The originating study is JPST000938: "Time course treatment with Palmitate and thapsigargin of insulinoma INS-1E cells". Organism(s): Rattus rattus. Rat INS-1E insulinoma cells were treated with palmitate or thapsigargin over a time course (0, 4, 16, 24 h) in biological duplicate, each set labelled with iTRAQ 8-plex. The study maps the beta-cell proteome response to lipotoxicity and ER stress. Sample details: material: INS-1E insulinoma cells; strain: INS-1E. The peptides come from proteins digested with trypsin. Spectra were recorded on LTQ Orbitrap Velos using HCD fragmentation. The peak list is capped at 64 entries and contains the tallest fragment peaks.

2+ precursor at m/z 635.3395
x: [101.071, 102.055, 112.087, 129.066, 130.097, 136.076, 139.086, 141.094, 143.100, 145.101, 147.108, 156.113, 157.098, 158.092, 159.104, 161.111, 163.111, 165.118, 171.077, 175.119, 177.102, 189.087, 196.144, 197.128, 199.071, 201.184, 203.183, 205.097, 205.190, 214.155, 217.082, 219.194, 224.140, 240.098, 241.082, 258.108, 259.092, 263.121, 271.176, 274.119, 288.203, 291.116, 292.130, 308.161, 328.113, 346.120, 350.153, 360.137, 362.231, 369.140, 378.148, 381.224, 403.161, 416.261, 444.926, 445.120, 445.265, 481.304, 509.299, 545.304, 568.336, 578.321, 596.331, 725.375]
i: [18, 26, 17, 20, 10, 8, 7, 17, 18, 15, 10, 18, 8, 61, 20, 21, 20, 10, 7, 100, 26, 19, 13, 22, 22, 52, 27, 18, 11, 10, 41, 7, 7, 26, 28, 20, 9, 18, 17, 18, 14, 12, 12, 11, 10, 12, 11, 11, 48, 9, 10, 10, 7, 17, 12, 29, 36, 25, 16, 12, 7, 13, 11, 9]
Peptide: [iTRAQ8plex]-GFSEEQLR
Probability: 99%
Modified residues: an iTRAQ 8-plex tag on the N-terminus; Elemental formula: C48[13C]7H88N15[15N]O18; Theoretical neutral mass: 1268.6668 Da; Bonds covered: 7 of 7; From protein: Transgelin-3 (Tagln3, P37805); Residues: 161-168; Precursor neutral mass: 1268.664 Da
Fragment assignments:
- y1, 175.119
- y1-NH3, 158.092
- b1, 362.231
- imm E, 102.055
- a2, 481.304
- imm Q, 101.071
- y2-NH3, 271.176
- imm R-NH3, 112.087
- y3, 416.261
- b2, 509.299
- y2, 288.203
- b3-H2O, 578.321
- y4, 545.304
- internal SEE, 346.120
- b3, 596.331
- internal SEE-H2O, 328.113
- b4, 725.375
- a3, 568.336